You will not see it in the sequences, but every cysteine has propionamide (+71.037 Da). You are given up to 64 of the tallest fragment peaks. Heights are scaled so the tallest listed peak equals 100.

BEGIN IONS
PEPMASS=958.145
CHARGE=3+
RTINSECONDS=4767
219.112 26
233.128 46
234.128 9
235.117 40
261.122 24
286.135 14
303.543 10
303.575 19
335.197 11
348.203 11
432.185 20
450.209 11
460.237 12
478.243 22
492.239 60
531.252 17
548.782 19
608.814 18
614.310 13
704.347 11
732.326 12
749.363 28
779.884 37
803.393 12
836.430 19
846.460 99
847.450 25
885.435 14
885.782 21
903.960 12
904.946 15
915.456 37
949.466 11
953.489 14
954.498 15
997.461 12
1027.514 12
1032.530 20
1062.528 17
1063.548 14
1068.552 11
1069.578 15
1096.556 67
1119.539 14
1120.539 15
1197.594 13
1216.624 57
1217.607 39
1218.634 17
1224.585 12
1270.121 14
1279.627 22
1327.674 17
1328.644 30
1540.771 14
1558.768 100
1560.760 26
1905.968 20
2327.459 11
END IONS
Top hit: AFPYGNVAFPHLPGSTPSWPSLVDTSK (0.90)
PTMs: none
Formula: C135H194N32O38
Calculated mass: 2871.4232 Da
Backbone bonds with an ion: 12 of 26
Source protein: Pre-mRNA 3'-end-processing factor FIP1 (FIP1L1, A0AAA9SU47)
Protein positions: 388-414
Organism: Bos taurus
Precursor neutral mass: 2871.413 Da
Peak identities:
y15: 1558.768
y8: 846.460
y11: 1216.624
PY-CO internal: 233.128
PH internal: 235.117
y15 2+: 779.884
b7: 749.363
b2: 219.112
PY internal: 261.122
y18: 1905.968
PYGN internal: 432.185
y9: 1032.530
y16 2+: 836.430
y11 2+: 608.814
PYGNV internal: 531.252
b20 2+: 1062.528
y25 2+: 1327.674
y17 2+: 904.946
y15-H2O: 1540.771
y18 2+: 953.489
y24-H2O 2+: 1270.121
y23 2+: 1197.594
b7-NH3: 732.326
b9-H2O: 949.466
y3: 335.197
PHL internal: 348.203

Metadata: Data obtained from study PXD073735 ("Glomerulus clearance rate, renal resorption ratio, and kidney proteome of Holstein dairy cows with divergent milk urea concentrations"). Derived from Bos taurus. Peptides were generated by digestion with trypsin. Instrument of acquisition: Q Exactive HF.